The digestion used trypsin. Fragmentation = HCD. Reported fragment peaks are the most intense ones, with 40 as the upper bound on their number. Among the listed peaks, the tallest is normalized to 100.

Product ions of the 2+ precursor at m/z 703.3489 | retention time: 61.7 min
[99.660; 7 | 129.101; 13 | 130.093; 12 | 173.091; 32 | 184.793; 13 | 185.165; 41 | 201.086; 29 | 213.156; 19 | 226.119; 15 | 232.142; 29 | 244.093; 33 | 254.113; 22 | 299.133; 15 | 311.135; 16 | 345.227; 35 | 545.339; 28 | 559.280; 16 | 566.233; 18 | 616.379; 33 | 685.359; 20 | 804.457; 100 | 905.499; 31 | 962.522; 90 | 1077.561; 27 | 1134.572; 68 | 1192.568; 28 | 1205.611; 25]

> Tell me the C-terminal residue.
It is arginine (R).

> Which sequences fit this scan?
1. EAAGDGTTSATVLGR [0.99]

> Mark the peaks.
  173.091 a2
  201.086 b2
  232.142 y2
  244.093 int(AGD)
  254.113 b3-H2O
  311.135 b4-H2O
  345.227 y3
  545.339 y5
  559.280 y12-NH3(2+)
  616.379 y6
  804.457 y8
  905.499 y9
  962.522 y10
  1077.561 y11
  1134.572 y12
  1205.611 y13

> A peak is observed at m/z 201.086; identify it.
The signal at m/z 201.086 is annotated b2: the first 2 residues (EA), charge 1+.